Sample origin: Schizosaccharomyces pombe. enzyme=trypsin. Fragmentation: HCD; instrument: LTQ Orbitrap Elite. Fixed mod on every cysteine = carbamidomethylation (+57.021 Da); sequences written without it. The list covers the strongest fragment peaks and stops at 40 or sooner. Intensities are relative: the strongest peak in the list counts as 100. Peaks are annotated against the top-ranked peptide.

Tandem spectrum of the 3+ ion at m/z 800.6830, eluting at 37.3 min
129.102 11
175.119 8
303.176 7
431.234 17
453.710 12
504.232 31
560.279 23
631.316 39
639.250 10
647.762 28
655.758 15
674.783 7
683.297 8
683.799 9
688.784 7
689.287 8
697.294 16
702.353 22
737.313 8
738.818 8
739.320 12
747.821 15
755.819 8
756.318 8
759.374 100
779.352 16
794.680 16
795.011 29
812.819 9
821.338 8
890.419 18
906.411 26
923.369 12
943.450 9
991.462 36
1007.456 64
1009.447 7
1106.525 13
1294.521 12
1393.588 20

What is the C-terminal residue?
R, that is, arginine.

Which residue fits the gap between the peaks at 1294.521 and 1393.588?
The gap comes to 99.067. The residue that fits is valine (V), residue mass 99.068.

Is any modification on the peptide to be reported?
Yes. Modification entry: oxidation on M14.

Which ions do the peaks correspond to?
175.119 = y1 | 303.176 = y2 | 431.234 = y3 | 560.279 = y4 | 631.316 = y5 | 702.353 = y6 | 759.374 = y7 | 906.411 = y8 | 453.710 = y8 2+ | 1007.456 = y9 | 504.232 = y9 2+ | 1106.525 = y10 | 737.313 = b6 | 923.369 = b8 | 1294.521 = b11 | 647.762 = b11 2+ | 1393.588 = b12 | 697.294 = b12 2+ | 747.821 = b13 2+ | 821.338 = b14 2+ | 639.250 = b11-NH3 2+ | 688.784 = b12-NH3 2+ | 738.818 = b13-H2O 2+ | 812.819 = b14-NH3 2+ | 779.352 = p-CH4SO 3+ | 794.680 = p-H2O 3+ | 795.011 = p-NH3 3+ | 689.287 = b12-NH3 2+ isotope | 739.320 = b13-H2O 2+ isotope

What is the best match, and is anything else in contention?
YKDSNEGEQNEVTM(+15.99)GAAEQQR
Probability: 98%

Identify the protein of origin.
Pre-mRNA-splicing factor ATP-dependent RNA helicase-like protein cdc28 (cdc28, Q10752), residues 328 to 348.

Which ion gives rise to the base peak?
At m/z 759.374 the ion is y7, which denotes the last 7 residues (GAAEQQR), charge 1+.